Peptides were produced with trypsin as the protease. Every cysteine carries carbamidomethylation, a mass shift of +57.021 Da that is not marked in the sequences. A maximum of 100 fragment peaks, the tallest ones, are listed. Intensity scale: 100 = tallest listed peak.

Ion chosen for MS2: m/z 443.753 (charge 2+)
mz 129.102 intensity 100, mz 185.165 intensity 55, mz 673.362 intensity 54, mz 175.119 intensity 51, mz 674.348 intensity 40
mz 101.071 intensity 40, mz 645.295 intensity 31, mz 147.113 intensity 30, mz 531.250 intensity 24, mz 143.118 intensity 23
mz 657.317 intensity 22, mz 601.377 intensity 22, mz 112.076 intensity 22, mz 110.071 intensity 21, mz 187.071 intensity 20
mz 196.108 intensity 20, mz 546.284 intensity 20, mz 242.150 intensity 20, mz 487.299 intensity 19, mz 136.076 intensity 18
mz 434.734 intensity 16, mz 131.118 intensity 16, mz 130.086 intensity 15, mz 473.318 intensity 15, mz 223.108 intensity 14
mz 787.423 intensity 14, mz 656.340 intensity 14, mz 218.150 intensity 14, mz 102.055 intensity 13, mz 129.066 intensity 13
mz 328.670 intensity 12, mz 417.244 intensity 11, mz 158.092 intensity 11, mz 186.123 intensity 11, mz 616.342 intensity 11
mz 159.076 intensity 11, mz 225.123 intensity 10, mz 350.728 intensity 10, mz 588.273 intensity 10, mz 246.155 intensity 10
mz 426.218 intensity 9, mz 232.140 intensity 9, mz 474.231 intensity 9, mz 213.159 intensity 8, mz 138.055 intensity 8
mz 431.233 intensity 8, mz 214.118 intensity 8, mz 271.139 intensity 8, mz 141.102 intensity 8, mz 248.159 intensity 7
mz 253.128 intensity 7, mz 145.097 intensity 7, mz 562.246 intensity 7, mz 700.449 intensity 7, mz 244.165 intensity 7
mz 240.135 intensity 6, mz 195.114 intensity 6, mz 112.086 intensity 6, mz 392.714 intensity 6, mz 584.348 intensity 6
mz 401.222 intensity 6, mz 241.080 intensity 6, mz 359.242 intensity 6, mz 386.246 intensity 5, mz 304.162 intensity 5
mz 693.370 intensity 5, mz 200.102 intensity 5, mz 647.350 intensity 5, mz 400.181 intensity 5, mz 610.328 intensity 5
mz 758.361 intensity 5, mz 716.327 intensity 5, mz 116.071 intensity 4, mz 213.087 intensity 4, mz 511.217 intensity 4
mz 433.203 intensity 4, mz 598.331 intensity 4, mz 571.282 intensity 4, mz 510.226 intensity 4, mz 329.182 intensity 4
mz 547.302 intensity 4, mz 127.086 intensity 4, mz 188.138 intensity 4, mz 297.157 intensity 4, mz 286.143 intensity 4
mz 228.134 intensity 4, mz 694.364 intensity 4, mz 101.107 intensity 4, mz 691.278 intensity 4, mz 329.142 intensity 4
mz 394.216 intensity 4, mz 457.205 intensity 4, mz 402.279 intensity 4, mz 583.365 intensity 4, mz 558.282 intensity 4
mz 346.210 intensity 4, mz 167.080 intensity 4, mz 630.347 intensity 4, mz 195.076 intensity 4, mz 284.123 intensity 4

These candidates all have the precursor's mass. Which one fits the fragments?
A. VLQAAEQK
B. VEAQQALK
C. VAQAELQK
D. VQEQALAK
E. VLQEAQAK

E = VLQEAQAK. Matched b and y fragment ions: 6 for A, 3 for B, 3 for C, 5 for D and 9 for E.

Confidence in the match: secure
Assigned peaks: 147.113 -> y1, 218.150 -> y2, 346.210 -> y3, 417.244 -> y4, 546.284 -> y5, 674.348 -> y6, 787.423 -> y7, 394.216 -> y7(2+), 213.159 -> b2, 129.102 -> y1-H2O, 130.086 -> y1-NH3, 329.182 -> y3-NH3, 656.340 -> y6-H2O, 657.317 -> y6-NH3, 328.670 -> y6-H2O(2+), 185.165 -> a2, 271.139 -> int. AQA, 400.181 -> int. EAQA, 457.205 -> int. QEAQ, 101.071 -> Imm-Q, 101.107 -> Imm-K, 102.055 -> Imm-E